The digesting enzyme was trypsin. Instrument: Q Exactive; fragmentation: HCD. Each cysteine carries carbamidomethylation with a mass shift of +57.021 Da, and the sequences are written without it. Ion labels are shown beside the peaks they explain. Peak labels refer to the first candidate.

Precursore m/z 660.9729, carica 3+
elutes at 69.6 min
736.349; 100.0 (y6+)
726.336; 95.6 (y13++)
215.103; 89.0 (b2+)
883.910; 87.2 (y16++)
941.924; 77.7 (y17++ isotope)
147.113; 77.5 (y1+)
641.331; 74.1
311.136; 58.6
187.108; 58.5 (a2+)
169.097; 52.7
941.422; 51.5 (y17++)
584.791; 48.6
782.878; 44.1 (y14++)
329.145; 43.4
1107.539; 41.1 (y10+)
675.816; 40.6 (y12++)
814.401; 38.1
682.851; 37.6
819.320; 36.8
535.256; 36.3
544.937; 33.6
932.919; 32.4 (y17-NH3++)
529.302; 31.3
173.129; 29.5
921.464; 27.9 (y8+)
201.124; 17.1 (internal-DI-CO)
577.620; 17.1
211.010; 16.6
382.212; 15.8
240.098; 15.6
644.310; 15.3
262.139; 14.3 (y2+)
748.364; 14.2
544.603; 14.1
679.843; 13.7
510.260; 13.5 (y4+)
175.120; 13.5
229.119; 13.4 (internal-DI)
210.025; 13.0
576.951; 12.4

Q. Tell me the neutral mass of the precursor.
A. 1979.897 Da, i.e. (m/z − 1.00728) × 3.

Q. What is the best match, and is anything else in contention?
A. VDSDITNEADGKPQ(deam)TFDK
Estimated confidence: high, 98%

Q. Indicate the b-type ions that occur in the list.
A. b2.

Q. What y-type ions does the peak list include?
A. y1, y2, y4, y6, y8, y10, y12, y13, y14, y16 and y17.

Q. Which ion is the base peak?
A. At m/z 736.349 the ion is y6+, which denotes the last 6 residues (PQTFDK), charge 1+.